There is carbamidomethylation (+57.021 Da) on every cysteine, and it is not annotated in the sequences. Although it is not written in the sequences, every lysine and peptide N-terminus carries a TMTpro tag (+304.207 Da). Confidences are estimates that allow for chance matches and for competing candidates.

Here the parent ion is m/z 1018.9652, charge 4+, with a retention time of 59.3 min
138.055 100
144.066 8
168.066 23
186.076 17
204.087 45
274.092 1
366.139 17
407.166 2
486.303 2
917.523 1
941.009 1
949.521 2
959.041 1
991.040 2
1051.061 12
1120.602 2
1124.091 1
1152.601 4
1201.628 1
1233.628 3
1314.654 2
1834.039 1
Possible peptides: unidentified
Neutral mass: 4071.832 Da

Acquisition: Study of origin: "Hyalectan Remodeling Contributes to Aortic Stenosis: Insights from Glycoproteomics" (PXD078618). Sample origin: Homo sapiens. Sample conditions: material: aortic valve leaflet; extract: guanidine HCl extract, glycopeptide enriched (HILIC-Z); multiplexed groups: control valve, noncalcified and calcified regions of diseased valve, pooled reference. The peptides come from proteins digested with trypsin. Mass spectrometer Orbitrap Ascend, fragmentation HCD.